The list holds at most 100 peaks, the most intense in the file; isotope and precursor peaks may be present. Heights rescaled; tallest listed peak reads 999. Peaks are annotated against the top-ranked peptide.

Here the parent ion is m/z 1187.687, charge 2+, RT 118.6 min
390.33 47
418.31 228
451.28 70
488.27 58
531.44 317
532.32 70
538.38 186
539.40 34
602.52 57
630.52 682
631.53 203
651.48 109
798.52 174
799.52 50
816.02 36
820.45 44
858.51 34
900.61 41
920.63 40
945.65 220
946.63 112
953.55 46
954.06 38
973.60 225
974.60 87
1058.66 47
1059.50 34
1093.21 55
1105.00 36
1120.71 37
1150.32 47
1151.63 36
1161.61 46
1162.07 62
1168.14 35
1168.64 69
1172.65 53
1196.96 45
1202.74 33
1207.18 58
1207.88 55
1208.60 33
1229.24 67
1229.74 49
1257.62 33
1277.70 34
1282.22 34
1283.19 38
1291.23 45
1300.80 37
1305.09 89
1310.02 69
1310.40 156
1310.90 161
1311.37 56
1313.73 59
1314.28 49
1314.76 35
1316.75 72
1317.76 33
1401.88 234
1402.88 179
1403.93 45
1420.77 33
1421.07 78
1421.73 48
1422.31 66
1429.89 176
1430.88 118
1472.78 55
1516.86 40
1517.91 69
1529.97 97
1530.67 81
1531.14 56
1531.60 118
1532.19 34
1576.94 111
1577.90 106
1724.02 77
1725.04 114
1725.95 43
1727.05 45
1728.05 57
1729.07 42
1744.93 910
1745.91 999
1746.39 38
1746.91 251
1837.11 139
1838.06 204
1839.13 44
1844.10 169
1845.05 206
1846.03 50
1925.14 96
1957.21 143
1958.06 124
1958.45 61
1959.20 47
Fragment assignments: 451.28 y1, 538.38 y2, 651.48 y3, 798.52 y4, 945.65 y5, 1058.66 y6, 1300.80 y8, 1401.88 y9, 1516.86 y10, 1744.93 y12, 1844.10 y13, 1957.21 y14, 418.31 b1, 531.44 b2, 630.52 b3, 858.51 b5, 973.60 b6, 1202.74 b8, 1316.75 b9, 1429.89 b10, 1576.94 b11, 1724.02 b12, 1837.11 b13, 1728.05 y12-NH3, 390.33 a1, 602.52 a3, 532.32 b2+i, 539.40 y2+i, 631.53 b3+i, 799.52 y4+i, 946.63 y5+i, 974.60 b6+i, 1059.50 y6+i, 1317.76 b9+i, 1402.88 y9+i, 1430.88 b10+i, 1577.90 b11+i, 1729.07 y12-NH3+i, 1745.91 y12+i, 1845.05 y13+i, 1958.06 y14+i
Possible identities:
- [TMTpro]-IIVPMDTQNIFFISK[TMTpro]: very strong, 99%
Modifications: a TMTpro tag on the N-terminus and a TMTpro tag on K15
Calculated mass: 2373.3627 Da
Bonds covered: 13 of 14
Observed mass: 2373.359 Da
Termini: one end was not made by the enzyme

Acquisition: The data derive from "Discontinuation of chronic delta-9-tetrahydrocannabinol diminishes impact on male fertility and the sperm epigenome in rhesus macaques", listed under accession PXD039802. The sample was prepared from Macaca mulatta. Conditions of this sample: run type: fraction series; material: seminal fluid; mixed conditions: pre-THC, moderate THC, heavy THC and post-discontinuation samples plus pooled reference. The proteins had been digested by trypsin. These spectra were measured on Orbitrap Fusion. Fragment masses are of low resolution, good to about 0.5 m/z.